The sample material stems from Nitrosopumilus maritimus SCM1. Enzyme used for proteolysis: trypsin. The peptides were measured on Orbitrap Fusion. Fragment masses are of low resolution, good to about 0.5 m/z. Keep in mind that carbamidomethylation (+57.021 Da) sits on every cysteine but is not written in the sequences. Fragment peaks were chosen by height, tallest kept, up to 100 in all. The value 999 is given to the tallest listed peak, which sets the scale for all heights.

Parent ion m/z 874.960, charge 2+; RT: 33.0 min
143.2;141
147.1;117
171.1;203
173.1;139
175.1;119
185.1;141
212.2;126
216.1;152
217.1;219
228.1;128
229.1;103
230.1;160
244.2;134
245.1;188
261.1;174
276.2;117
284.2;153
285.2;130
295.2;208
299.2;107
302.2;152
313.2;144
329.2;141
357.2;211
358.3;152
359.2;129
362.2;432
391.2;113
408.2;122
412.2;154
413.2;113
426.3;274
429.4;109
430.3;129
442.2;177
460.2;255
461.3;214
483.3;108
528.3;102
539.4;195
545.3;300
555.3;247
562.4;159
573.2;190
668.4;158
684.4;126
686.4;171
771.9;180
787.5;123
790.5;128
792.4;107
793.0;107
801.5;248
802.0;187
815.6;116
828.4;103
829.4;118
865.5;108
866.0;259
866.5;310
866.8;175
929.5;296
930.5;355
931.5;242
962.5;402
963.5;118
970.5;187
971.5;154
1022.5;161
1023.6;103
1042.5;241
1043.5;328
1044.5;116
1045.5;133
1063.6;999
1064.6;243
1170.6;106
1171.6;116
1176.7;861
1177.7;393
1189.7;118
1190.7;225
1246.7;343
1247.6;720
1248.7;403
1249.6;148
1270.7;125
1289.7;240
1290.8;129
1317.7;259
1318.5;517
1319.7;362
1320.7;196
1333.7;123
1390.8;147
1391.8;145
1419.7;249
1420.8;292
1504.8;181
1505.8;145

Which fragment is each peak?
y1+	147.1
y2+	261.1
y3+	362.2
y5+	562.4
y7+	790.5
y9+	962.5
y10+	1063.6
y11+	1176.7
y12+	1289.7
y13+	1390.8
y14+	1504.8
y15++	801.5
b2+	245.1
b4+	460.2
b5+	573.2
b6+	686.4
b7+	787.5
y10-H2O+	1045.5
b4-H2O+	442.2
b5-H2O+	555.3
b6-H2O+	668.4
b11-NH3+	1170.6
b12-H2O+	1270.7
a2+	217.1
a5+ or y5-NH3+	545.3
precursor-H2O++	866.0
y9+ 13C	963.5
y10+ 13C	1064.6
y11+ 13C	1177.7
y12+ 13C	1290.8
y13+ 13C	1391.8
y14+ 13C	1505.8

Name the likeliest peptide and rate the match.
FPNTLITGDDLTVTNK - confident, 99%

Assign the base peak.
m/z 1063.6 represents y10+, namely the last 10 residues (TGDDLTVTNK), charge 1+.